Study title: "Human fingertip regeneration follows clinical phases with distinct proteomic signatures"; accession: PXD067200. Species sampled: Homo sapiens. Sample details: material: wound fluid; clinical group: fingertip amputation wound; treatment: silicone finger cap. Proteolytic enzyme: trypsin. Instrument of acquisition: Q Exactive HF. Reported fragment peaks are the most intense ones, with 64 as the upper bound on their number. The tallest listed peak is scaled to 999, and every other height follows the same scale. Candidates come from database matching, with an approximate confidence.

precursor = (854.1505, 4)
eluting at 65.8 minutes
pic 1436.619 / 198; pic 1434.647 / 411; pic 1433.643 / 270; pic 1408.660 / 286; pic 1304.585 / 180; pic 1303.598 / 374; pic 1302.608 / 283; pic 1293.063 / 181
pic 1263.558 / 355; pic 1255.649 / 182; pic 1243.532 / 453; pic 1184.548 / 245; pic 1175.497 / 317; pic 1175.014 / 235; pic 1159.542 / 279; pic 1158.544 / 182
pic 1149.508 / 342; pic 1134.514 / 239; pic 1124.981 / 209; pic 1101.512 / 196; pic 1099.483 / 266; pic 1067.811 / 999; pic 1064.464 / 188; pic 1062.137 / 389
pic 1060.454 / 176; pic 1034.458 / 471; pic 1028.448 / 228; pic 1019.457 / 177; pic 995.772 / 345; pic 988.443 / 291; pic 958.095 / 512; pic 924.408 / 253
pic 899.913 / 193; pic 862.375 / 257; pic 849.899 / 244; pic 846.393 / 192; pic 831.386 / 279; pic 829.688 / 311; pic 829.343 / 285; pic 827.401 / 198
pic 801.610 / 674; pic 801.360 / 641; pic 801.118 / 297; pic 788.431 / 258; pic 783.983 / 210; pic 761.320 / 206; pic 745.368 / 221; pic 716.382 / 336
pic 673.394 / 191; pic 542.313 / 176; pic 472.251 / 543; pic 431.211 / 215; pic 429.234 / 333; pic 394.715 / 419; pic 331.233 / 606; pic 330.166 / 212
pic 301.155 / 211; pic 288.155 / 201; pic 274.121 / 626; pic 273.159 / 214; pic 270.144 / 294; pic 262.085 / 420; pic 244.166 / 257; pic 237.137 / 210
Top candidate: LVTDLTK[+58.0055]VHTEC[+57.0215]C[+57.0215]HGDLLEC[+57.0215]ADDRADLAK, 70% or something else, 30%
Measured neutral mass: 3412.573 Da
Marked peaks: 330.166 int TDL, 331.233 y3, 394.715 y7 2+, 429.234 b4, 431.211 int TDLT, 542.313 b5, 673.394 y6, 745.368 y13 2+, 788.431 y7, 829.343 y21 3+, 831.386 y15 2+, 849.899 precursor-NH3 4+, 862.375 y22 3+, 899.913 y16 2+, 924.408 y23 3+, 958.095 y24 3+, 995.772 y25 3+, 1019.457 b17 2+, 1028.448 b26 3+, 1067.811 y27 3+, 1134.514 y10, 1175.014 y20 2+, 1243.532 y21 2+, 1263.558 y11, 1293.063 y22 2+, 1304.585 b22-H2O 2+, 1436.619 y24 2+